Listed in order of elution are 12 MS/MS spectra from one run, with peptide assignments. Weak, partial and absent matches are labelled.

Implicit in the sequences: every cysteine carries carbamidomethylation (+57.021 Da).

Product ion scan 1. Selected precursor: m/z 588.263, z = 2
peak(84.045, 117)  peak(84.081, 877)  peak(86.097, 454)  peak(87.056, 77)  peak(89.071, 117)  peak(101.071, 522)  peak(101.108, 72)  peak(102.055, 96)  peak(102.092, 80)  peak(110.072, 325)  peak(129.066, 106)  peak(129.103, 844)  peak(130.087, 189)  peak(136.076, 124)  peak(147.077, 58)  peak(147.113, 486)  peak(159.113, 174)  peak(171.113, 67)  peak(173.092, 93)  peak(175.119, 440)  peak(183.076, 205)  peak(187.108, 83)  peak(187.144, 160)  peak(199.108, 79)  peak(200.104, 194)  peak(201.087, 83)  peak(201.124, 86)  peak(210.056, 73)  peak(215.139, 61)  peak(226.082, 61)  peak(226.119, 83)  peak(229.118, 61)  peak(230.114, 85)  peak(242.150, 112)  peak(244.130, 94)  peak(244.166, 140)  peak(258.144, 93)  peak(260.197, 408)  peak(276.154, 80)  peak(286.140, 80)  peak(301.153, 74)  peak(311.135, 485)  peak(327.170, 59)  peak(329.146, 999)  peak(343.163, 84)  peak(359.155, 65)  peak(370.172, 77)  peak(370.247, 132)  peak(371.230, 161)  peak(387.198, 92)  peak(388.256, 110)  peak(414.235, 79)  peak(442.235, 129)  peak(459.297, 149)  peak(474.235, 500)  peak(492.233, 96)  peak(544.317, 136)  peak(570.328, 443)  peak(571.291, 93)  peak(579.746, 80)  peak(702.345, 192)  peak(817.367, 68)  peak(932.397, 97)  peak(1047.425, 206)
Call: KDDDLN[Deamidated]SPDR [98%]
Matched intensity: 28%
Identified fragments: Imm-K-NH3 at 84.08; y4 at 474.24; Imm-L/I at 86.10; y1 at 175.12; y9 at 1047.43; y6 at 702.35; y8 at 932.40; b2 at 244.13; y3 at 387.20; y6-NH3²⁺ at 343.16; b2-H2O at 226.12; parent-NH3²⁺ at 579.75; y3-NH3 at 370.17; a1 at 101.11; y7 at 817.37; b3 at 359.16

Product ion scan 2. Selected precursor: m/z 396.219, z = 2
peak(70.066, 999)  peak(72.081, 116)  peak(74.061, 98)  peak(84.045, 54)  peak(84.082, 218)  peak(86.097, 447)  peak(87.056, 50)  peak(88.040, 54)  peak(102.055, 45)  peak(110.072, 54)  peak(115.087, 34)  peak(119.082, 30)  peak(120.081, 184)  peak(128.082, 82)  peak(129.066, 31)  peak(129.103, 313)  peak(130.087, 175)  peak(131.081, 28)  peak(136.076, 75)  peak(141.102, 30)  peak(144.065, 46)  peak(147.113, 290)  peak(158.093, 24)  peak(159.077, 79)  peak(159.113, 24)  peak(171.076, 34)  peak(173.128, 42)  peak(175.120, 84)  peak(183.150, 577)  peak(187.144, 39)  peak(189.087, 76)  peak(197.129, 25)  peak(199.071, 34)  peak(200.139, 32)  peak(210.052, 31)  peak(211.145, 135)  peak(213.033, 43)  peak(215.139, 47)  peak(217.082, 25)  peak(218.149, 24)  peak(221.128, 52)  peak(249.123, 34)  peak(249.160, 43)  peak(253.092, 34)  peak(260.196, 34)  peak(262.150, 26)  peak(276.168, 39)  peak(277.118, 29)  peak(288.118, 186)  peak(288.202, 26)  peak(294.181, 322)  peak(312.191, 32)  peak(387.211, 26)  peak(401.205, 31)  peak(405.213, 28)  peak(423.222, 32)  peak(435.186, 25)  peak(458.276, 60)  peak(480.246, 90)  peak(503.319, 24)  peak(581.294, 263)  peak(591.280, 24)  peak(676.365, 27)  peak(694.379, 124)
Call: PLTGEFK [99%]
Matched intensity: 78%
Identified fragments: Imm-P at 70.07; a2 at 183.15; Imm-L/I at 86.10; y2 at 294.18; y1-H2O at 129.10; y1 at 147.11; y5 at 581.29; Imm-K-NH3 at 84.08; int. TGE at 288.12; Imm-F at 120.08; y1-NH3 at 130.09; b2 at 211.15; y6 at 694.38; Imm-T at 74.06; y4 at 480.25; int. TG at 159.08; Imm-E-H2O at 84.05; int. LT at 215.14; Imm-E at 102.06; int. LT-CO at 187.14; int. EF-CO at 249.12; y3 at 423.22; b3 at 312.19; int. LTGE at 401.21; int. EF at 277.12; int. TG-CO at 131.08; y3-H2O at 405.21; y6-H2O at 676.37; parent-H2O²⁺ at 387.21; int. LT-H2O at 197.13; int. TGEF at 435.19

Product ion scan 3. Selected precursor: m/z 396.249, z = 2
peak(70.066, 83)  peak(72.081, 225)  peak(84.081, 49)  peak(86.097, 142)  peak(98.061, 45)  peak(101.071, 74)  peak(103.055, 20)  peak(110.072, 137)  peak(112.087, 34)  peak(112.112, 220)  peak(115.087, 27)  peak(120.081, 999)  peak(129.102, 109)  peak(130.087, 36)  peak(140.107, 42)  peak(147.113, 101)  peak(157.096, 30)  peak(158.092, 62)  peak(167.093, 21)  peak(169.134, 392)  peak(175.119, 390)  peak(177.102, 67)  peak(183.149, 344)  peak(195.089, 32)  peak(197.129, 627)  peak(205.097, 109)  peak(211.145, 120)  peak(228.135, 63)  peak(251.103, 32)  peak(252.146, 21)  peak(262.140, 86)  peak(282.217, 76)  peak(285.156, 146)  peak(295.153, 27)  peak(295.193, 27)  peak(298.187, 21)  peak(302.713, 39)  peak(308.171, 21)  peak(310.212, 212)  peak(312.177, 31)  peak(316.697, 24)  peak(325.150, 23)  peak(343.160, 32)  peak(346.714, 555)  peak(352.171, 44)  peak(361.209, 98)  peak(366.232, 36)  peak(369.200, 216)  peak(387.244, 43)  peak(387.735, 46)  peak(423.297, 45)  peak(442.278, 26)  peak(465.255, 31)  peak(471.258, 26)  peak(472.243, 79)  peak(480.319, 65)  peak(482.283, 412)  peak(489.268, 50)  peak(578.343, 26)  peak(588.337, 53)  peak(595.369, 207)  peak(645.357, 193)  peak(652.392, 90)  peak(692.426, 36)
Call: PVLLGHR [98%]
Matched intensity: 47%
Identified fragments: b2 at 197.13; y4 at 482.28; a2 at 169.13; y1 at 175.12; Imm-V at 72.08; y3 at 369.20; b3 at 310.21; y5 at 595.37; Imm-L/I at 86.10; Imm-H at 110.07; Imm-P at 70.07; a3 at 282.22; b5 at 480.32; y1-NH3 at 158.09; parent-NH3²⁺ at 387.74; b4 at 423.30; y3-NH3 at 352.17; parent-H2O²⁺ at 387.24; Imm-R-NH3 at 112.09; int. GH at 195.09; y2 at 312.18; y4-NH3 at 465.26; y2-NH3 at 295.15; y5-NH3 at 578.34; int. GH-CO at 167.09; int. LGH at 308.17; y5²⁺ at 298.19

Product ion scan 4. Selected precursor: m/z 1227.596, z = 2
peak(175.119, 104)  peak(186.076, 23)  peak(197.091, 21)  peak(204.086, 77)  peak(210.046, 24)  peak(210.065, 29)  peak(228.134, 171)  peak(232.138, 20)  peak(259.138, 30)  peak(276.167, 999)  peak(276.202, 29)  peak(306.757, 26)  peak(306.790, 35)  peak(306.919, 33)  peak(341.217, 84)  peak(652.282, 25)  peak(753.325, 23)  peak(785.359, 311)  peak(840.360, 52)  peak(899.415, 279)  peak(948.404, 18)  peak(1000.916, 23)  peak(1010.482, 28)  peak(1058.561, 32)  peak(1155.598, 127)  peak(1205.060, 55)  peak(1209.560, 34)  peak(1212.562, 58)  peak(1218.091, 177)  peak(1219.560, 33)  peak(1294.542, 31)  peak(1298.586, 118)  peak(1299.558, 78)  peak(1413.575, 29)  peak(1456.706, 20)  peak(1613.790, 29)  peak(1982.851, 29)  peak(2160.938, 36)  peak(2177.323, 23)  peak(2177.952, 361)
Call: VQIISDLDRDSSNAVSTSSSDTR selected as M+1 [99%]
Matched intensity: 70%
Identified fragments: y2 at 276.17; y15²⁺ at 785.36; y17²⁺ at 899.42; parent-H2O²⁺ at 1218.09; b2 at 228.13; b10 at 1155.60; y13 at 1298.59; y1 at 175.12; b3 at 341.22; y8 at 840.36; y2-NH3 at 259.14; y19-NH3 at 1982.85; b15 at 1613.79; y10 at 1010.48; y6 at 652.28; y7 at 753.33; y18-NH3²⁺ at 948.40

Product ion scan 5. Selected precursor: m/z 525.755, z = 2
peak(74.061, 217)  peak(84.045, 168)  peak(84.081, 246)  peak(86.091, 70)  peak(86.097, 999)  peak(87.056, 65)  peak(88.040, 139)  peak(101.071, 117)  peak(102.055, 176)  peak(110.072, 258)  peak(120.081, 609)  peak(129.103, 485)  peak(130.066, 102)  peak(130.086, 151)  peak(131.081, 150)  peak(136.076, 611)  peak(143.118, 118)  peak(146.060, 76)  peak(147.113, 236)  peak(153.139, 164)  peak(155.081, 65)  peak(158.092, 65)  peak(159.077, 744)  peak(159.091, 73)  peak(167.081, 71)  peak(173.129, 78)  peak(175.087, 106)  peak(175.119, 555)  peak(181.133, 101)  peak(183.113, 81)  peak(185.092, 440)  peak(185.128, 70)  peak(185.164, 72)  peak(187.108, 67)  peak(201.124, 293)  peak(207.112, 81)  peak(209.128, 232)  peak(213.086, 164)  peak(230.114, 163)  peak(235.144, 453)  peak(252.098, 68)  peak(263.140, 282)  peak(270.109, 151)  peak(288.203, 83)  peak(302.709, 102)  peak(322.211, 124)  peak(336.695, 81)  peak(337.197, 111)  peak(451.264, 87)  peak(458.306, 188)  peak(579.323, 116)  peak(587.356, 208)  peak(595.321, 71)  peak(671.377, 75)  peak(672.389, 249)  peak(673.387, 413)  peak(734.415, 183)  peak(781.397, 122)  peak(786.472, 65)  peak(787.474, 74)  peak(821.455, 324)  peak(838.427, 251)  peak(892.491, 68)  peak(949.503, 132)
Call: DPGW[Oxidation]QYLR [75%]
Identified fragments: Imm-L/I at 86.10; Imm-Y at 136.08; y1 at 175.12; a2 at 185.09; y6 at 838.43; Imm-Q-NH3 at 84.05; b2 at 213.09; b3 at 270.11; a1 at 88.04; y5 at 781.40; Imm-Q at 101.07; y4 at 579.32; y3 at 451.26; y2 at 288.20; Imm-W at 159.09; b3-H2O at 252.10; y1-NH3 at 158.09

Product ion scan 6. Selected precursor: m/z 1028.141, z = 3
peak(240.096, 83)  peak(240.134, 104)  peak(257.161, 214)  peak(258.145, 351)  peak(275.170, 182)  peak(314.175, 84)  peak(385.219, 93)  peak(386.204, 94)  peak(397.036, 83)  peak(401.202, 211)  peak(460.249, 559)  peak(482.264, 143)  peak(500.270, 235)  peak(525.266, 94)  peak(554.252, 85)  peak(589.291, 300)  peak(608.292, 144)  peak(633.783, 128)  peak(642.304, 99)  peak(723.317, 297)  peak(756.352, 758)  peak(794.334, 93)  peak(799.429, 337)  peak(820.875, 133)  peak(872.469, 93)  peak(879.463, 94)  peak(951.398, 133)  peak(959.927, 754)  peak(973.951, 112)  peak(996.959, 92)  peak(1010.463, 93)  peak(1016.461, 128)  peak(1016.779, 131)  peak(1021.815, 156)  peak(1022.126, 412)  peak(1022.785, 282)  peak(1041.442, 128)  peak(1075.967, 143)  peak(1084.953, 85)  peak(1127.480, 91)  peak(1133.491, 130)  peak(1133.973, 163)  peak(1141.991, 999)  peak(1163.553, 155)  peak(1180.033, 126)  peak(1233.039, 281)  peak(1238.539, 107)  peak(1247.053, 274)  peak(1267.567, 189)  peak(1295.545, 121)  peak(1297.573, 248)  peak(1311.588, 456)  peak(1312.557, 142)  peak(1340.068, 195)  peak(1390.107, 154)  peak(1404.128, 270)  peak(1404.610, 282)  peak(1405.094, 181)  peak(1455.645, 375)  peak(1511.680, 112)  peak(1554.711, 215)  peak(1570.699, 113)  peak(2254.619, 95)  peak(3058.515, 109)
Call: GAHARDDFQERIDEYDYSNPLEGQQK selected as M+1 [99%]
Matched intensity: 65%
Identified fragments: b19²⁺ at 1141.99; b13²⁺ at 756.35; b16²⁺ at 959.93; y4 at 460.25; b22²⁺ at 1311.59; parent-NH3³⁺ at 1022.13; y2-NH3 at 258.15; y7 at 799.43; y5 at 589.29; b7 at 723.32; b21²⁺ at 1247.05; b24²⁺ at 1404.13; y2-H2O at 257.16; b23²⁺ at 1340.07; y2 at 275.17; parent-H2O³⁺ at 1021.82; y10 at 1163.55; b6 at 608.29; b18-H2O²⁺ at 1075.97; b14²⁺ at 820.88; b16-NH3²⁺ at 951.40; b19-NH3²⁺ at 1133.49; b11-NH3²⁺ at 633.78; b17²⁺ at 1041.44; y19²⁺ at 1180.03; y13 at 1570.70; b13 at 1511.68; b21-NH3²⁺ at 1238.54; b11²⁺ at 642.30; int. PLEGQ at 525.27; y3-NH3 at 386.20; y3-H2O at 385.22; b10 at 1127.48; b18²⁺ at 1084.95

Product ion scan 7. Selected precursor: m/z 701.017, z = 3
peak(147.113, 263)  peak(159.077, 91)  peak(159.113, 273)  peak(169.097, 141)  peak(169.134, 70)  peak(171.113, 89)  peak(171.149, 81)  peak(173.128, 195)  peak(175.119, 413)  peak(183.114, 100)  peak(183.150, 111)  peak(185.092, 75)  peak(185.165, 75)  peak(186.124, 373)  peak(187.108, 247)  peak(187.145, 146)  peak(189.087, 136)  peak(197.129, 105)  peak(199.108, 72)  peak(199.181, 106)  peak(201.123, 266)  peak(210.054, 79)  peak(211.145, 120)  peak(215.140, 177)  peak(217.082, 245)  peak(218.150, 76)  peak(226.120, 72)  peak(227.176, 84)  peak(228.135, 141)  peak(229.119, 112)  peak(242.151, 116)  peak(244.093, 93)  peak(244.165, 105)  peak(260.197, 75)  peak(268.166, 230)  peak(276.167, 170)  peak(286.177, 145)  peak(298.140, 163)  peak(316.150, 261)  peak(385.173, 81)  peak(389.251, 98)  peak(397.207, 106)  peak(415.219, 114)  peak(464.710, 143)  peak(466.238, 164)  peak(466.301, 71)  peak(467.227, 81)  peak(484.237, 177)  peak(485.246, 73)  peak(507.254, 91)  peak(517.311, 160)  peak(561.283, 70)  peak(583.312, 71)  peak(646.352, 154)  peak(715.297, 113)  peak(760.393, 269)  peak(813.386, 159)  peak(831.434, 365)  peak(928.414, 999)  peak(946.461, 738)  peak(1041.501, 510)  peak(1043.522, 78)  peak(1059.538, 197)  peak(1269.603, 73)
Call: NVQREADDLLDANEQLTR selected as M+1 [99%]
Matched intensity: 56%
Identified fragments: b8 at 928.41; y8 at 946.46; b9 at 1041.50; y1 at 175.12; a2 at 186.12; y7 at 831.43; y6 at 760.39; int. DL-CO at 201.12; y9 at 1059.54; int. LT at 215.14; y2 at 276.17; y4 at 517.31; b7 at 813.39; y5 at 646.35; int. LT-CO at 187.15; b8²⁺ at 464.71; int. VQ at 228.14; int. QL at 242.15; int. DL at 229.12; int. LL-CO at 199.18; int. LT-H2O at 197.13; y3 at 389.25; int. NE at 244.09; int. LL at 227.18; int. QREA at 485.25; b11 at 1269.60

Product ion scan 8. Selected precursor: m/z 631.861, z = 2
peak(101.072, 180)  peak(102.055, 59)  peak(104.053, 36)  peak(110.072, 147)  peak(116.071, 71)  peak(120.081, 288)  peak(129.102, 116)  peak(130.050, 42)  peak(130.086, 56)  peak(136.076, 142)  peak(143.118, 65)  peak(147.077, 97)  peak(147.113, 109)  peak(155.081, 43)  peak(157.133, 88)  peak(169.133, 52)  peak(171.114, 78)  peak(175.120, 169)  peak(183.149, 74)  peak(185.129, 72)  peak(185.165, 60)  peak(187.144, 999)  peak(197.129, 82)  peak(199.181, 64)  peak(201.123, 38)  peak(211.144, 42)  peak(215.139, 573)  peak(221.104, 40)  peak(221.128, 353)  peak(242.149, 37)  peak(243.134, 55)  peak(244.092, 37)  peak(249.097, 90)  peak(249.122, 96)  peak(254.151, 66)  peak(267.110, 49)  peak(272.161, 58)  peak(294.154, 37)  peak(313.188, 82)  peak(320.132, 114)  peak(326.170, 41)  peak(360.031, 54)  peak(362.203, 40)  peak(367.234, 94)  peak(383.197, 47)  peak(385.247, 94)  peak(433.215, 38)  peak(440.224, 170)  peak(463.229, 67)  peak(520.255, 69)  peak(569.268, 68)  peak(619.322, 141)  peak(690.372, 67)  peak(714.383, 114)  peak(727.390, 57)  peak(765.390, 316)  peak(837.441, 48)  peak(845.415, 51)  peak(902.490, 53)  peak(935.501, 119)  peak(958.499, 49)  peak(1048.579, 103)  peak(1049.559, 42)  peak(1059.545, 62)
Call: TIIGLPVEHGVQ [99%]
Matched intensity: 57%
Identified fragments: a2 at 187.14; b2 at 215.14; y7 at 765.39; Imm-Q at 101.07; y4 at 440.22; Imm-H at 110.07; int. PVEHGV at 619.32; y9 at 935.50; y10 at 1048.58; y1 at 147.08; b4-H2O at 367.23; b4 at 385.25; int. EH-H2O at 249.10; b2-H2O at 197.13; int. IG at 171.11; int. LP-CO at 183.15; int. PVEHG at 520.26; y5 at 569.27; int. PVEH at 463.23; int. IG-CO at 143.12; Imm-E at 102.06; int. EH at 267.11; y7²⁺ at 383.20; int. LP at 211.14; y1-NH3 at 130.05; int. PVE at 326.17; int. HGV at 294.15

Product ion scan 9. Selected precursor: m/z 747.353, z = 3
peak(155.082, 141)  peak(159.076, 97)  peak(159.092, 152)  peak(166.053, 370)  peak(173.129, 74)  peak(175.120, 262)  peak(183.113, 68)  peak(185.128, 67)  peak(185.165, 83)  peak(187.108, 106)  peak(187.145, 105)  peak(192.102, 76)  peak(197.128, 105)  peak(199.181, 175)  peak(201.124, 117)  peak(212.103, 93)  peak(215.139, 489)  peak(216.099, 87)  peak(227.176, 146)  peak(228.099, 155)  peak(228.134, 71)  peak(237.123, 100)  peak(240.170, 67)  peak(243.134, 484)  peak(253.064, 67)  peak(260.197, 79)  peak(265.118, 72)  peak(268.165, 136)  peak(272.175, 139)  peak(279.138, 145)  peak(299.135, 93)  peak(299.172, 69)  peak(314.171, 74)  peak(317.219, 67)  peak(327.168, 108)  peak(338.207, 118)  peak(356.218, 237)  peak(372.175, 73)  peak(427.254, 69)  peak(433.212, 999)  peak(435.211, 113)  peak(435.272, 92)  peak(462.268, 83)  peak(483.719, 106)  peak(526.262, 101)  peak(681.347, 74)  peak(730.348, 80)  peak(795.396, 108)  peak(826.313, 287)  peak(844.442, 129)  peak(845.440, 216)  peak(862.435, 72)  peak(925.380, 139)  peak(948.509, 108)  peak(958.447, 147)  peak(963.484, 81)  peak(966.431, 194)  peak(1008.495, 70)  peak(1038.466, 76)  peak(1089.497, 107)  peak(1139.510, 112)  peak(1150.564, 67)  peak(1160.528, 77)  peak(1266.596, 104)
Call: VNDAHSINDLAMYNYEELK selected as M+1 [90%]
Matched intensity: 12%
Identified fragments: b9 at 966.43; y7 at 958.45; y6 at 795.40; y8 at 1089.50; b9²⁺ at 483.72; y2 at 260.20; y9 at 1160.53; b18-NH3²⁺ at 1038.47; y5 at 681.35; b11 at 1150.56

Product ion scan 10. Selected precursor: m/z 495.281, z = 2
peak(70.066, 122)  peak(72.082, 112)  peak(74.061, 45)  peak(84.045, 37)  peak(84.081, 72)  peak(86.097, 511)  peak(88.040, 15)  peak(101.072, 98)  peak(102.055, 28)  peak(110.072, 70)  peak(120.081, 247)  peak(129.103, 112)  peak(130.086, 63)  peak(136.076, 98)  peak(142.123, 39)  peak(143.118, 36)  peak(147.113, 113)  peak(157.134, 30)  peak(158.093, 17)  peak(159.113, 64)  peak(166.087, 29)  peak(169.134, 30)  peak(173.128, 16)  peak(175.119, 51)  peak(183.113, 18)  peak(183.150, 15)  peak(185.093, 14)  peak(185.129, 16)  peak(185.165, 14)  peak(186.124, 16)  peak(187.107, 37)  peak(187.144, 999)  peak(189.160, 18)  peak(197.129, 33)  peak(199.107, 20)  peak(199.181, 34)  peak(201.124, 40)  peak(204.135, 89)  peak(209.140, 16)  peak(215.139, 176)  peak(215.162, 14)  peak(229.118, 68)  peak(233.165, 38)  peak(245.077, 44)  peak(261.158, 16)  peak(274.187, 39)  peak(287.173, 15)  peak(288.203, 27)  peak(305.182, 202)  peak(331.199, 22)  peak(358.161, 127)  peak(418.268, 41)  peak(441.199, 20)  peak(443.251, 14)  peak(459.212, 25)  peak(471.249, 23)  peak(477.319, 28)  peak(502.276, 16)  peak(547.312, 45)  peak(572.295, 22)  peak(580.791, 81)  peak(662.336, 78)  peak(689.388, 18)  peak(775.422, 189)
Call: TILDEITGK [99%]
Matched intensity: 68%
Identified fragments: a2 at 187.14; Imm-L/I at 86.10; y3 at 305.18; y7 at 775.42; b2 at 215.14; int. LDE at 358.16; y1 at 147.11; y1-H2O at 129.10; y2 at 204.14; y6 at 662.34; Imm-K-NH3 at 84.08; int. LD at 229.12; y1-NH3 at 130.09; y5 at 547.31; a1 at 74.06; int. DE at 245.08; y4 at 418.27; y4-NH3²⁺ at 201.12; Imm-E-H2O at 84.05; y2-NH3 at 187.11; b2-H2O at 197.13; Imm-E at 102.06; int. DEIT at 459.21; int. ILDE at 471.25; b5 at 572.30; y2-H2O at 186.12; y3-H2O at 287.17; Imm-D at 88.04; b4 at 443.25

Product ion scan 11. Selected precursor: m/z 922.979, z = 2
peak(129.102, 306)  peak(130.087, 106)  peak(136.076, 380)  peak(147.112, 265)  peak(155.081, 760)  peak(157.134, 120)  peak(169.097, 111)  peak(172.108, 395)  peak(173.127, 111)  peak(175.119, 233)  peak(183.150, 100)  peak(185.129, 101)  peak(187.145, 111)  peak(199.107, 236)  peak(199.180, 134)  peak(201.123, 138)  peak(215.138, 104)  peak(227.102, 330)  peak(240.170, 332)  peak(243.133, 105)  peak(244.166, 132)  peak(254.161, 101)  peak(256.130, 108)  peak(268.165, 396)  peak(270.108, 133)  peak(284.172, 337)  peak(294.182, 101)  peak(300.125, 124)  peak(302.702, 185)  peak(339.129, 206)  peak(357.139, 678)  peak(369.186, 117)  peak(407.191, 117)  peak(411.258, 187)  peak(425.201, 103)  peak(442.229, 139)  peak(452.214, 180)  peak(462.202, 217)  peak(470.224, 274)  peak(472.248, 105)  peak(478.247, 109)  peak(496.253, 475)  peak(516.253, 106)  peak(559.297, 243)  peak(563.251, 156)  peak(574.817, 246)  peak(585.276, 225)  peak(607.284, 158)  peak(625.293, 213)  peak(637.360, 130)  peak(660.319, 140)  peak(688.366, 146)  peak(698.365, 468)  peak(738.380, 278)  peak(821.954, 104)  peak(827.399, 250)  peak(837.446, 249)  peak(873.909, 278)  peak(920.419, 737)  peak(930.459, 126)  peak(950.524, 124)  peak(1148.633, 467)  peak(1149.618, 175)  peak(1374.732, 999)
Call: DSPGLPEPTIVIEPDHK selected as M+1 [99%]
Matched intensity: 44%
Identified fragments: y12 at 1374.73; b4 at 357.14; y4 at 496.25; y10 at 1148.63; int. PGL at 268.17; y2 at 284.17; y1-H2O at 129.10; y6 at 738.38; b5 at 470.22; y1 at 147.11; y7 at 837.45; y10²⁺ at 574.82; y5 at 625.29; b4-H2O at 339.13; int. PTIV at 411.26; b5-H2O at 452.21; y5-H2O at 607.28; a5 at 442.23; int. PEPTIV at 637.36; y8 at 950.52; y4-H2O at 478.25; y1-NH3 at 130.09; int. PEPT at 425.20

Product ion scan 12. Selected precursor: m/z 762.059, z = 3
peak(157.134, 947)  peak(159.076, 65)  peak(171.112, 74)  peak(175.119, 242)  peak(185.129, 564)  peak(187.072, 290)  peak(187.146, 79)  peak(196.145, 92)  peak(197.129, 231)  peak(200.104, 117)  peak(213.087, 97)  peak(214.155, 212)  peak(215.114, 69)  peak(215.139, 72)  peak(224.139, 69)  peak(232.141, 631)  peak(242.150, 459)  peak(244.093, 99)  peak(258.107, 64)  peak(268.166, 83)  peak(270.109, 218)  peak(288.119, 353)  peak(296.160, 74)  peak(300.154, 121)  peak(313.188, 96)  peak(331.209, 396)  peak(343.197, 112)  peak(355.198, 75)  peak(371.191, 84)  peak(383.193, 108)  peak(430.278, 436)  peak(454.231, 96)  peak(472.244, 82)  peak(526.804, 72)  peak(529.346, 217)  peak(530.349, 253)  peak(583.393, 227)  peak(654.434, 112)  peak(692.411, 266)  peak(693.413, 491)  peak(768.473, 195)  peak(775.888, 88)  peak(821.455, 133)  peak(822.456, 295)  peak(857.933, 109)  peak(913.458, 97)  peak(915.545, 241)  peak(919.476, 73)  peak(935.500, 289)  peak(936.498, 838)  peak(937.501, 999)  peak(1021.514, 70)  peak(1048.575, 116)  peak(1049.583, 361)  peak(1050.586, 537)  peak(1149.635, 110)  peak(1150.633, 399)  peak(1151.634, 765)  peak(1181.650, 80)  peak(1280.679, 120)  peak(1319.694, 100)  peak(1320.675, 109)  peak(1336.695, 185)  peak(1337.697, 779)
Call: QLAQQFQEEEHFNAPVIVR selected as M+1 [99%]
Matched intensity: 16%
Identified fragments: b2 at 242.15; y1 at 175.12; y8 at 915.55; y5 at 583.39; a2 at 214.16; y7 at 768.47; y6 at 654.43; y14²⁺ at 857.93; y15-NH3²⁺ at 913.46; b3 at 313.19; y13-NH3²⁺ at 775.89; y10 at 1181.65; b3-NH3 at 296.16; y9²⁺ at 526.80; y17²⁺ at 1021.51; b2-H2O at 224.14

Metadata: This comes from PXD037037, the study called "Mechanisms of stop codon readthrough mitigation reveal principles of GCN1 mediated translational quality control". Organisms in this study: Caenorhabditis elegans and Homo sapiens. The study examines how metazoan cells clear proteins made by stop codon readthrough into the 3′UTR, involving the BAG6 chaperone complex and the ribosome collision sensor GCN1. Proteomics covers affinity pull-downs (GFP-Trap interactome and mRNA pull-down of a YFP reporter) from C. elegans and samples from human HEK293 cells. Digest: trypsin. The measurements used Q Exactive HF as the mass spectrometer and HCD for fragmentation.